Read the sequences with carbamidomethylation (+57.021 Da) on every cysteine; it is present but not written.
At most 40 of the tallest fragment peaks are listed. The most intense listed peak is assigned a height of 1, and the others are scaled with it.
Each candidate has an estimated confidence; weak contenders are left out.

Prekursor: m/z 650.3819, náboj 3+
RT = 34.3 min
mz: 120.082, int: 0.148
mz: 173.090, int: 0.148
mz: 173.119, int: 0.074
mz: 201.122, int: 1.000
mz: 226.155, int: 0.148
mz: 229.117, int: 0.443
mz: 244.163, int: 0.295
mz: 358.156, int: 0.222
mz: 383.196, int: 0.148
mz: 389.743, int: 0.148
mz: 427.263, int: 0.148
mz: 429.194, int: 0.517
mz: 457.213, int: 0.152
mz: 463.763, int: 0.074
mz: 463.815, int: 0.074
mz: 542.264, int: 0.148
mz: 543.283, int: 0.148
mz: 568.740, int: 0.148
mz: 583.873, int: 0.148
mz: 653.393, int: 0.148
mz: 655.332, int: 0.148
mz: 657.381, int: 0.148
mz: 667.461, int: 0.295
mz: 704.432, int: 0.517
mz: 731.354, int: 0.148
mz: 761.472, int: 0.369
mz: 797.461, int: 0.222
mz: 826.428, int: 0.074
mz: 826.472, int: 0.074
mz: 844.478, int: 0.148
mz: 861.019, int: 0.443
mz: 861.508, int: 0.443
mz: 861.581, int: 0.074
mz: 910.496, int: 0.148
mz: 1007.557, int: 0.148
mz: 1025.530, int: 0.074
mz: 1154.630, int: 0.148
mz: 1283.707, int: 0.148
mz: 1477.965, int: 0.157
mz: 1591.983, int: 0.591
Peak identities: y2 +PK = 244.163, y6 = 667.461, y12++ = 704.432, y14 +AI = 1591.983, y15++ +E = 861.019, b2 +DL = 229.117, b3 +E = 358.156, b4 +A = 429.194, b10 = 1154.630, y2-H2O = 226.155, y7-NH3++ = 389.743, b15-H2O++ = 844.478, a2 = 201.122
Possible identities: {"DLEAILEKLEQPVKVPK": "very likely"}
Calculated monoisotopic mass: 1948.1245 Da
Bonds covered: 7 of 16
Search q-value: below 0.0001

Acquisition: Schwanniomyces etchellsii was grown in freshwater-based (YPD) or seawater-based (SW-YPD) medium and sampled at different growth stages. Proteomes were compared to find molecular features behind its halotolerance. Sample details: organism: Schwanniomyces etchellsii; strain: CECT 11406; material: yeast cells. Peptides were generated by digestion with trypsin. Mass spectrometer: TripleTOF 6600+.